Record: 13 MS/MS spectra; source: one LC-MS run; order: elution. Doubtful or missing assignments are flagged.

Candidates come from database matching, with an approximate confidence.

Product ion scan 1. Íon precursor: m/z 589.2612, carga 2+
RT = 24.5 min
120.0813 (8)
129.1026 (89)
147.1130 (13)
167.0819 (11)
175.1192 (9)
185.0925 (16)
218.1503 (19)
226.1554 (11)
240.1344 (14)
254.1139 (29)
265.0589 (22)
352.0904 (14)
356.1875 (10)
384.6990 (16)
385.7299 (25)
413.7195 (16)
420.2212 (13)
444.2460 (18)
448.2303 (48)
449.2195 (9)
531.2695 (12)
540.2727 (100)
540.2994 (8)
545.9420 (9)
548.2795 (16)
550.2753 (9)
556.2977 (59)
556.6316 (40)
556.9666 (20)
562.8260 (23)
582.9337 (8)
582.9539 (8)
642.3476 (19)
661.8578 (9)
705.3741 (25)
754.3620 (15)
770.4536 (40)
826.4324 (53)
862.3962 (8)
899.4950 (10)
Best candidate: SPS[Phospho]PSPTPEAK (prob. 0.85); else S[Phospho]PSPSPTPEAK (prob. 0.15)
Monoisotopic mass: 1176.5064 Da | Precursor error: +1.2 ppm | Backbone bonds with an ion: 6 of 10 | Neutral mass: 1176.508 Da | Order not shown by the fragments: S1-P2, P4-S5, P6-T7, P8-E9
Fragment annotation for the first candidate:
y1-H2O	129.1026
y1	147.1130
b2-H2O	167.0819
b2	185.0925
y2	218.1503
b3-H3PO4	254.1139
int. PS[Phospho]	265.0589
b3	352.0904
y7-H2O^2+	356.1875
y8^2+	413.7195
y4	444.2460
y9-H3PO4^2+	448.2303
prec-H3PO4^2+	540.2727
y6	642.3476
y8	826.4324
b9-H3PO4	862.3962

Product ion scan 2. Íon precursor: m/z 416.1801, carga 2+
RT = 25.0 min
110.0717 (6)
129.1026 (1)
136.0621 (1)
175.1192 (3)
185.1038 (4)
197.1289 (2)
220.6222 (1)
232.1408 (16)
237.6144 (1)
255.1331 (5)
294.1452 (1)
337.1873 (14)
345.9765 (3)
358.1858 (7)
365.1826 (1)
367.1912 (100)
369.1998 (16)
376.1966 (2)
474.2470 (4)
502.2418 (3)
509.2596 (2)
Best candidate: [Gln->pyro-Glu]-QIS[Phospho]AHGR (prob. 0.99)
Monoisotopic mass: 830.3436 Da | Precursor error: +2.4 ppm | Backbone bonds with an ion: 4 of 6 | Neutral mass: 830.346 Da | Order not shown by the fragments: Q1-S3
Fragment annotation:
imm. H	110.0717
y1	175.1192
a2	197.1289
y4^2+	220.6222
y2	232.1408
y5-H3PO4^2+	255.1331
b3-H3PO4	294.1452
b4-H3PO4	365.1826
prec-H3PO4^2+	367.1912
y3	369.1998
b5-H3PO4	502.2418
y5-H3PO4	509.2596

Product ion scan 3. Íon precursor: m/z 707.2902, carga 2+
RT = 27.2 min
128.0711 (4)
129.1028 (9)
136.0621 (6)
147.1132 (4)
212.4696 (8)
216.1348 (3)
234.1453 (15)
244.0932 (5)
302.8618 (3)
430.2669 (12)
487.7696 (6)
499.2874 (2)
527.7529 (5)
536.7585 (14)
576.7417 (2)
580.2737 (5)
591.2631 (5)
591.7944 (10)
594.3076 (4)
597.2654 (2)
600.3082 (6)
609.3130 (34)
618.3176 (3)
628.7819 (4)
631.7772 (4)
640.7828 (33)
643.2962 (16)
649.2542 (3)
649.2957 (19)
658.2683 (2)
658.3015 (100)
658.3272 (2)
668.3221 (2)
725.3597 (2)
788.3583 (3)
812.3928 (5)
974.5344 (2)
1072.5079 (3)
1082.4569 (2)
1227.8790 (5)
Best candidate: S[Phospho]SSPYSKS[Phospho]PVSK (prob. 0.65); else SS[Phospho]SPYSKS[Phospho]PVSK (prob. 0.25); else SSS[Phospho]PYSKS[Phospho]PVSK (prob. 0.10)
Neutral mass: 1412.566 Da
Fragment annotation for the first candidate:
y1-H2O	129.1028
y1	147.1132
y2-H2O	216.1348
y2	234.1453
b3-H3PO4	244.0932
y4	430.2669
y9-H3PO4^2+	487.7696
y5-H3PO4	499.2874
y9-H2O^2+	527.7529
y9^2+	536.7585
y10^2+	580.2737
y5	597.2654
prec-H3PO4^2+	658.3015
y6	725.3597
y7	812.3928
y9-H3PO4	974.5344
y9	1072.5079
b10-H3PO4	1082.4569

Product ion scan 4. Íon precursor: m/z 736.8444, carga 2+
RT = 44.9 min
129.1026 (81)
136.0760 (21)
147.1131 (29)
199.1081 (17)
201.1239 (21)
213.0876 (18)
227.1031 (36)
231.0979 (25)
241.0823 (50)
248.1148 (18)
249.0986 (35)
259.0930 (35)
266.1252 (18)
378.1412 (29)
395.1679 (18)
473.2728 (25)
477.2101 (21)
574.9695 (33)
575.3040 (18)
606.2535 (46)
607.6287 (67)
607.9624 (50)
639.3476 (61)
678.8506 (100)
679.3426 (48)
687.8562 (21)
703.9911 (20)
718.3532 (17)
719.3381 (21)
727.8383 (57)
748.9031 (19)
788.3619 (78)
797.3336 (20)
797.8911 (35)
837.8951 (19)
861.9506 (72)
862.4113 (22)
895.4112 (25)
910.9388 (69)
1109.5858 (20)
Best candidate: QHEVEIPS[Phospho]PTQK (prob. 0.90)
Monoisotopic mass: 1471.6708 Da | Precursor error: +2.3 ppm | Backbone bonds with an ion: 4 of 11 | Neutral mass: 1471.674 Da | Order not shown by the fragments: Q1-H2, V4-S8, P9-Q11
Fragment annotation:
y1-H2O	129.1026
y1	147.1131
b2-H2O	248.1148
b2-NH3	249.0986
b2	266.1252
b3-NH3	378.1412
b3	395.1679
y4	473.2728
b4-NH3	477.2101
b5-NH3	606.2535
y6-H3PO4	639.3476
prec-H3PO4^2+	687.8562
b6-H2O	718.3532
b6-NH3	719.3381
prec-H2O^2+	727.8383
y10-H3PO4	1109.5858

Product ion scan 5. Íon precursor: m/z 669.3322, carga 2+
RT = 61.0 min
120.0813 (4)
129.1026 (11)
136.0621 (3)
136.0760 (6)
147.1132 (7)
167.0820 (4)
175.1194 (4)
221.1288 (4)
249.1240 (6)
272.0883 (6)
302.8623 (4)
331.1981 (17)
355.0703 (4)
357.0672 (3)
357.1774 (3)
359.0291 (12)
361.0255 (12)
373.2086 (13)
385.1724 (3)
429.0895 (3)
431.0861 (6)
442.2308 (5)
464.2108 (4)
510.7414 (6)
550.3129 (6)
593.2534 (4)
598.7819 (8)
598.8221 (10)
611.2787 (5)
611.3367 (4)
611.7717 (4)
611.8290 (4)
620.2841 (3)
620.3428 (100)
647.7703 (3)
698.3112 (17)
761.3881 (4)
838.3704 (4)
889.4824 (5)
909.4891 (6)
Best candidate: AS[Phospho]PIKMDLAPSK (prob. 0.90)
Monoisotopic mass: 1336.6462 Da | Precursor error: +2.7 ppm | Backbone bonds with an ion: 5 of 11 | Neutral mass: 1336.650 Da | Order not shown by the fragments: A1-S2, P3-I4, M6-A9, P10-S11
Fragment annotation:
y1-H2O	129.1026
y1	147.1132
y3	331.1981
y10^2+	550.3129
prec-H3PO4^2+	620.3428
y7	761.3881
y8	889.4824
b9-H3PO4	909.4891

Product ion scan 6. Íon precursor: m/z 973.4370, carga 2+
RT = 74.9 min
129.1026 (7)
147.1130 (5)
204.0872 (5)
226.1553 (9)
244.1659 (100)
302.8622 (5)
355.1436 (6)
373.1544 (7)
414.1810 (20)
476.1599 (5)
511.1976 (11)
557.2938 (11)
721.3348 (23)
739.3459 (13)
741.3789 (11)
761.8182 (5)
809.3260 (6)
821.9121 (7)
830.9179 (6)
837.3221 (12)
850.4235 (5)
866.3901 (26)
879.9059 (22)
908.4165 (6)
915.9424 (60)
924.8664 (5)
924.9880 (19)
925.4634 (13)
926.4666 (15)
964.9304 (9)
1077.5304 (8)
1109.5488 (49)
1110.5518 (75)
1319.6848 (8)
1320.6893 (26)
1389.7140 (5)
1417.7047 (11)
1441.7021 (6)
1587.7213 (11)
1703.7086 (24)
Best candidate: MGPSSS[Phospho]PIPSPSPSPTDPK (prob. 0.75); else MGPSS[Phospho]SPIPSPSPSPTDPK (prob. 0.10)
Neutral mass: 1944.859 Da
Fragment annotation for the first candidate:
y1-H2O	129.1026
y1	147.1130
y2-H2O	226.1553
y2	244.1659
b4-H2O	355.1436
b4	373.1544
y5	557.2938
b8-H3PO4	739.3459
y7	741.3789
a8	809.3260
b8	837.3221
y9	925.4634
y9 M+1	926.4666
prec-NH3^2+	964.9304
y11	1109.5488
y13	1319.6848

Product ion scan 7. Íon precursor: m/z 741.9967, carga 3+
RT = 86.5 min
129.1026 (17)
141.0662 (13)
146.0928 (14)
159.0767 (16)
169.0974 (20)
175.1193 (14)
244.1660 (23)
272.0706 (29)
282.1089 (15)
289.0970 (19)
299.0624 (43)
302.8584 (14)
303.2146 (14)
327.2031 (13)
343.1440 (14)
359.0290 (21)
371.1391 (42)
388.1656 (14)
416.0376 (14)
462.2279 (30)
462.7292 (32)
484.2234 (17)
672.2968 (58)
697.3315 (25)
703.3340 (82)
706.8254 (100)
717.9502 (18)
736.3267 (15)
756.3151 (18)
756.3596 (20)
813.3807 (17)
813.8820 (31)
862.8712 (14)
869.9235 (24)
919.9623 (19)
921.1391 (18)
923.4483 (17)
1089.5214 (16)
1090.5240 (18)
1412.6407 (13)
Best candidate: QC[Carbamidomethyl]VINVPS[Phospho]LC[Carbamidomethyl]GMDHTEKR (prob. 0.55); else QC[Carbamidomethyl]VINVPSLC[Carbamidomethyl]GMDHT[Phospho]EKR (prob. 0.30)
Neutral mass: 2222.968 Da
Fragment annotation for the first candidate:
y1	175.1193
b2-NH3	272.0706
b2	289.0970
y2	303.2146
int. VIN	327.2031
b3-NH3	371.1391
b3	388.1656
b4-NH3	484.2234
b6-NH3	697.3315
y12-H3PO4^2+	706.8254
prec-NH3^3+	736.3267
y13-H3PO4^2+	756.3596
y14-H3PO4^2+	813.3807
y14-H3PO4^2+ M+1	813.8820
y15-H3PO4^2+	869.9235
y12-H3PO4	1412.6407

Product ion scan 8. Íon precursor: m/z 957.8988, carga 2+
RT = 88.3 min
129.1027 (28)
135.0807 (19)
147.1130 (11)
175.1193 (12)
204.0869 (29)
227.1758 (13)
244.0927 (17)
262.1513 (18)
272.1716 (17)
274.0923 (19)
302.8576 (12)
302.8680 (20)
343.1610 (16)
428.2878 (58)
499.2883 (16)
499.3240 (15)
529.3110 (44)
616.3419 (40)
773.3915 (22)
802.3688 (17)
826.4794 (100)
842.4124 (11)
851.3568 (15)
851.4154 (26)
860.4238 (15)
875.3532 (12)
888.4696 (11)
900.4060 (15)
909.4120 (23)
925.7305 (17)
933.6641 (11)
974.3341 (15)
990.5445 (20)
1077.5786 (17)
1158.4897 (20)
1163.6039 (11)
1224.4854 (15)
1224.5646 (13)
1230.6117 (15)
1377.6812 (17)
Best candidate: SSS[Phospho]VGSS[Phospho]SSYPISPAVSR (prob. 0.20); else SSSVGS[Phospho]S[Phospho]SSYPISPAVSR (prob. 0.15); else S[Phospho]SSVGSS[Phospho]SSYPISPAVSR (prob. 0.15); else SSS[Phospho]VGS[Phospho]SSSYPISPAVSR (prob. 0.10)
Neutral mass: 1913.783 Da
Fragment annotation for the first candidate:
y1	175.1193
b3-H3PO4	244.0927
y2	262.1513
b4-H3PO4	343.1610
y5	529.3110
y6	616.3419
y8	826.4794
y11	1163.6039

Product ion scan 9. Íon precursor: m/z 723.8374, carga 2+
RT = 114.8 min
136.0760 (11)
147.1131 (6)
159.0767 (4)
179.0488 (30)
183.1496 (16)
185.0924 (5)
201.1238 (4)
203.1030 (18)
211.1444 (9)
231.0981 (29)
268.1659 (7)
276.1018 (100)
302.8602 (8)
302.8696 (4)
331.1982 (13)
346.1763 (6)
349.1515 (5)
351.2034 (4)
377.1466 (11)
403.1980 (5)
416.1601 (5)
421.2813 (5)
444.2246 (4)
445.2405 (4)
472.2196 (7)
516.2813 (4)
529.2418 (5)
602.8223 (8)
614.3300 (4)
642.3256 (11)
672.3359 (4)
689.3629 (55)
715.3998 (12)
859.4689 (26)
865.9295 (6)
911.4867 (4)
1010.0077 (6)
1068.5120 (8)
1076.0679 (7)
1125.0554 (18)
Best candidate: GSS[Phospho]YLGIPFNPSK (prob. 0.95)
Monoisotopic mass: 1445.6592 Da | Precursor error: +0.7 ppm | Backbone bonds with an ion: 5 of 12 | Neutral mass: 1445.660 Da | Order not shown by the fragments: G1-L5, G6-I7, P8-F9, P11-S12
Fragment annotation:
imm. Y	136.0760
y1	147.1131
int. GIP	268.1659
y3	331.1982
b4-H3PO4	377.1466
y4	445.2405
y11-H3PO4^2+	602.8223
y6-NH3	672.3359
y6	689.3629
y8	859.4689

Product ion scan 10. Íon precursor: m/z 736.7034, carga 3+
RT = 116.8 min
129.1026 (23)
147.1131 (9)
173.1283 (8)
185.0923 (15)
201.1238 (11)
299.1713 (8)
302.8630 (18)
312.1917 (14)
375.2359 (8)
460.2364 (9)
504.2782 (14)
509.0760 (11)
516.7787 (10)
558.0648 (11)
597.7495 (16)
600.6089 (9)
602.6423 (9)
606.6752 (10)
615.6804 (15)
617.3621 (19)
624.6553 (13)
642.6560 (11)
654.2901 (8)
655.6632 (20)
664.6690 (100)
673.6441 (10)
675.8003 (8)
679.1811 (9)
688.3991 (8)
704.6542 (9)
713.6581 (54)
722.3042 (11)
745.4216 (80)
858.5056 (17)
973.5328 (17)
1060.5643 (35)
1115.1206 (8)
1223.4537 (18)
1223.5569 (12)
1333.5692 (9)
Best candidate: QGLKS[Phospho]PQESLSDLGAIESLR (prob. 0.80); else QGLKSPQES[Phospho]LSDLGAIESLR (prob. 0.10)
Neutral mass: 2207.088 Da
Fragment annotation for the first candidate:
b3	299.1713
y3	375.2359
y4	504.2782
y5	617.3621
b12^2+	675.8003
y6	688.3991
y7	745.4216
y8	858.5056
y9	973.5328
y10	1060.5643
b12-NH3	1333.5692

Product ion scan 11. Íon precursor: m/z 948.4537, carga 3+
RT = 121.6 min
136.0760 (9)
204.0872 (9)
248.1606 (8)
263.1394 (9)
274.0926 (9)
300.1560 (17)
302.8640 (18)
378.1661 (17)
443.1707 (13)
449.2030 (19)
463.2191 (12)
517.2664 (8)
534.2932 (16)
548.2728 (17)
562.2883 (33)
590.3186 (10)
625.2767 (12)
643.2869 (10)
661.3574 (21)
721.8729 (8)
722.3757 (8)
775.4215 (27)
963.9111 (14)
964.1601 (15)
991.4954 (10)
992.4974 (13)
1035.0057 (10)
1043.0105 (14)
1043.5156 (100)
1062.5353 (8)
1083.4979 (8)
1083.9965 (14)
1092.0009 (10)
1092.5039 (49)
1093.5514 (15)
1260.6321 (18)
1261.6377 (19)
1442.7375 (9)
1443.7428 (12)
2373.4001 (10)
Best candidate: LADYVVPGC[Carbamidomethyl]QTVLS[Phospho]PTASEPDTTLTK (prob. 0.90)
Monoisotopic mass: 2842.3348 Da | Precursor error: +1.6 ppm | Backbone bonds with an ion: 9 of 25 | Neutral mass: 2842.339 Da | Order not shown by the fragments: L1-D3, P7-S14, P15-T16, S18-E19, P20-L24, T25-K26
Fragment annotation:
imm. Y	136.0760
y2	248.1606
b3	300.1560
int. DYV	378.1661
int. PGC[Carbamidomethyl]Q	443.1707
int. ADYV	449.2030
b4	463.2191
a5	534.2932
b5	562.2883
int. PGC[Carbamidomethyl]QTV	643.2869
b6	661.3574
y14-H3PO4^2+	721.8729
y14-H3PO4^2+ M+1	722.3757
y7	775.4215
y9	991.4954
y20-H3PO4^2+	1043.0105
y10	1062.5353
y20-NH3^2+	1083.4979
y20-NH3^2+ M+1	1083.9965
y20^2+	1092.0009
y12	1260.6321
y12 M+1	1261.6377
y14-H3PO4	1442.7375
y14-H3PO4 M+1	1443.7428

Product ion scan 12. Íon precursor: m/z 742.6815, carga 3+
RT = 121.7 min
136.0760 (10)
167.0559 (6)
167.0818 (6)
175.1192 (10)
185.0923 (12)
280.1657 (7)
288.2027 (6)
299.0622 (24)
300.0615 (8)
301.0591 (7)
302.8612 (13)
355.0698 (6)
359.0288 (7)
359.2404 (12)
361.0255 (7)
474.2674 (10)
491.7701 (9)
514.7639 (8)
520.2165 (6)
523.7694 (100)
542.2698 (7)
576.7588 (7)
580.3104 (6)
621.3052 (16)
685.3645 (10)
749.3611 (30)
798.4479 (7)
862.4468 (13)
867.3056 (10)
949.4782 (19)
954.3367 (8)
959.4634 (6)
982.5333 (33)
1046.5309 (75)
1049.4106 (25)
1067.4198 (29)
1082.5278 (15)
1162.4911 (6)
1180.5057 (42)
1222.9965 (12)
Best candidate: SNS[Phospho]PTHYSLLPSLQM[Oxidation]DALR (prob. 0.75); else S[Phospho]NSPTHYSLLPSLQM[Oxidation]DALR (prob. 0.10); else SNSPT[Phospho]HYSLLPSLQM[Oxidation]DALR (prob. 0.10)
Neutral mass: 2225.023 Da
Fragment annotation for the first candidate:
imm. Y	136.0760
int. PS-H2O	167.0818
y1	175.1192
int. PS	185.0923
y2	288.2027
y3	359.2404
y4	474.2674
y9-CH4SO^2+	491.7701
y9-H2O^2+	514.7639
y9^2+	523.7694
y10^2+	580.3104
y5	621.3052
y6-CH4SO	685.3645
y6	749.3611
y7-CH4SO	798.4479
y7	862.4468
b7	867.3056
y8	949.4782
b8	954.3367
y9-CH4SO	982.5333
y9	1046.5309
b9-H2O	1049.4106
b9	1067.4198
b10-H3PO4	1082.5278
b10-H2O	1162.4911
b10	1180.5057

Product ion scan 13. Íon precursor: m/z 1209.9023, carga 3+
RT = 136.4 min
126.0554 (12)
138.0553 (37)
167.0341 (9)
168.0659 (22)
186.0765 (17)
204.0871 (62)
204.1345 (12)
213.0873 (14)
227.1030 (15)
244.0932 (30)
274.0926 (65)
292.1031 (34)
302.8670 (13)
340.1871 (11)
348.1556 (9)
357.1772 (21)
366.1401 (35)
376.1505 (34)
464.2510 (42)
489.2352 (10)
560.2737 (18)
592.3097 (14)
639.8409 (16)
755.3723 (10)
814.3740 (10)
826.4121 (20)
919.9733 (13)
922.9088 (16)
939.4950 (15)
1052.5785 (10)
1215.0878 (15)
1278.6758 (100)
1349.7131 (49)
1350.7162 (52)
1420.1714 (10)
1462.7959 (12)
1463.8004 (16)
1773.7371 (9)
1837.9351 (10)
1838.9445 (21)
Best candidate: ENIWDGVTTKTFC[Carbamidomethyl]GT[Phospho]PDYIAPEIIAYQPYGK (prob. 0.50); else ENIWDGVT[Phospho]TKTFC[Carbamidomethyl]GTPDYIAPEIIAYQPYGK (prob. 0.15); else ENIWDGVTT[Phospho]KTFC[Carbamidomethyl]GTPDYIAPEIIAYQPYGK (prob. 0.15); else ENIWDGVTTKT[Phospho]FC[Carbamidomethyl]GTPDYIAPEIIAYQPYGK (prob. 0.10)
Neutral mass: 3626.685 Da
Fragment annotation for the first candidate:
y2	204.1345
int. PD	213.0873
int. PE	227.1030
b2	244.0932
int. PEI	340.1871
b3	357.1772
int. PDY	376.1505
y4	464.2510
int. PDYI	489.2352
int. PDYIA	560.2737
y5	592.3097
y11^2+	639.8409
y6	755.3723
b7	814.3740
y7	826.4121
y8	939.4950
y9	1052.5785
y11	1278.6758
y12	1349.7131
y12 M+1	1350.7162
y13	1462.7959
y13 M+1	1463.8004
y16	1837.9351
y16 M+1	1838.9445

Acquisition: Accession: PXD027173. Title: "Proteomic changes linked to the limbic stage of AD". Material from Homo sapiens was analysed. Experimental condition: material: brain tissue, entorhinal cortex; clinical group: Alzheimer's disease (Braak stage III-IV); extract: Fe(III)-IMAC phosphopeptide enrichment. Proteolysis was carried out with trypsin. Instrument and fragmentation method: Q Exactive HF, HCD.